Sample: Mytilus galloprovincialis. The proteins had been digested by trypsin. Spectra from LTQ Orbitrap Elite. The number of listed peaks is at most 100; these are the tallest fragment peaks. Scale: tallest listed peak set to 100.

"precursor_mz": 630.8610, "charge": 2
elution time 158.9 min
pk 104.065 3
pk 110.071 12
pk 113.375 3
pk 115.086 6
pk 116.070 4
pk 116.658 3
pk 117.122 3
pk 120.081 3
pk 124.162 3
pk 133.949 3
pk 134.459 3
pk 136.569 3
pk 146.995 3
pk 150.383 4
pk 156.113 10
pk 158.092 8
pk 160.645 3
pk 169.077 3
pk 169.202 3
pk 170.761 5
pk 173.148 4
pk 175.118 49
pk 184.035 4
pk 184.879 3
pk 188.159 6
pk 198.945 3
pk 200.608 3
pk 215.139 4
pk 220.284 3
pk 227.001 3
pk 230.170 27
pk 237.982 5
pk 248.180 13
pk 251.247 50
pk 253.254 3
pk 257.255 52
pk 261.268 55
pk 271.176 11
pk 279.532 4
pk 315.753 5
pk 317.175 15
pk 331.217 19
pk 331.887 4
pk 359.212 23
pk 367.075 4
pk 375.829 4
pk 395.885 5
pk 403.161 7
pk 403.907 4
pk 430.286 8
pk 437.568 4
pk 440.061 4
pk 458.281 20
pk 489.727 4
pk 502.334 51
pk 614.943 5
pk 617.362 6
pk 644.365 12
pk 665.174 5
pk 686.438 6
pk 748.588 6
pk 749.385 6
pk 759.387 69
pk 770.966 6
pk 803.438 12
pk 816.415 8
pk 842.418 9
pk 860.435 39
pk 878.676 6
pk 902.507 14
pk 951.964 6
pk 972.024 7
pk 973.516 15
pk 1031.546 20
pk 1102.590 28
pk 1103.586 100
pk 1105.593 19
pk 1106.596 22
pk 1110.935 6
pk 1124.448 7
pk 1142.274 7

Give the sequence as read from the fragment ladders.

The precursor has m/z 630.8610 and charge 2+, which gives a neutral mass of 1259.707 Da.

The y series goes from the C-terminus, and its starting value is water plus a proton (19.018):
y1 175.118: +156.100 = R
y 502.334: +327.216 = an unread stretch
y 617.362: +115.028 = D
y 803.438: +186.076 = W
y 902.507: +99.069 = V
Subtract the last y ion from the whole peptide (MH+): 358.21 = E with the terminal +229.16

b ions: N-terminus first, starting mass one proton (1.007):
b1 359.212: +358.205 = E with the terminal +229.16
b2 458.281: +99.069 = V
b3 644.365: +186.084 = W
b4 759.387: +115.022 = D
b5 860.435: +101.048 = T
b6 973.516: +113.081 = L/I
Going from the last b ion to the whole peptide (MH+ minus water): 269.19 = possibly L/I + R

The complement of y 175.118 lies 113.09 from b 973.516: L/I

Record: peptide [TMT6plex]-EVWDTLLR, matched; mass 1259.708 Da, calculated. Note that the steps do not separate L from I.

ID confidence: 99%
Peak annotations:
158.092	y1-NH3
175.118	y1
230.170	tag ion
271.176	y2-NH3
331.217	a1
359.212	b1
403.161	WDT internal
430.286	a2
458.281	b2
502.334	y4
617.362	y5
644.365	b3
759.387	b4
803.438	y6
842.418	b5-H2O
860.435	b5
902.507	y7
973.516	b6